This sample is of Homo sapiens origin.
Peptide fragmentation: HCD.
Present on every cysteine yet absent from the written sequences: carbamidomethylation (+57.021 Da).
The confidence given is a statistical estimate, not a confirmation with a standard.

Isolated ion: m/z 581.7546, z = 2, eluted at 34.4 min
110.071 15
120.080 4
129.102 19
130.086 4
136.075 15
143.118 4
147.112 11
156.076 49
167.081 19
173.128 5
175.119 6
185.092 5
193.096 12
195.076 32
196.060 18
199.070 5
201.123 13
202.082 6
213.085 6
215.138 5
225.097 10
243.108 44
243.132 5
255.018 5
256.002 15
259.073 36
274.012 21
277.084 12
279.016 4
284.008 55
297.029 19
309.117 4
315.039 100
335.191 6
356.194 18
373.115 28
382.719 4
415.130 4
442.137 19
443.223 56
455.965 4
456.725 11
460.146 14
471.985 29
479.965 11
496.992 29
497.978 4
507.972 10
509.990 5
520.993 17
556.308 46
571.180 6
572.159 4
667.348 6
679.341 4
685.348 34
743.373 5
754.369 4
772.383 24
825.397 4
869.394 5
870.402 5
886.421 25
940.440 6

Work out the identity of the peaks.
156.08 = y1 | 243.11 = y2 | 356.19 = y3 | 443.22 = y4 | 556.31 = y5 | 685.35 = y6 | 772.38 = y7 | 886.42 = y8 | 277.08 = b2 | 225.10 = y2-H2O | 667.35 = y6-H2O | 754.37 = y7-H2O | 869.39 = y8-NH3 | 213.09 = b2-CH4SO | 259.07 = b2-H2O | 373.12 = b3-H2O | 460.15 = b4-H2O | 173.13 = int(LS-CO) | 201.12 = int(LS) | 202.08 = int(NS) | 215.14 = int(EL-CO) | 243.13 = int(EL) | 110.07 = immonium H | 870.40 = y8-NH3+i

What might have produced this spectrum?
- EM[Oxidation]NSELSLSH | confident

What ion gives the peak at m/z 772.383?
The identity of the m/z 772.383 peak is y7: the last 7 residues (SELSLSH), charge 1+.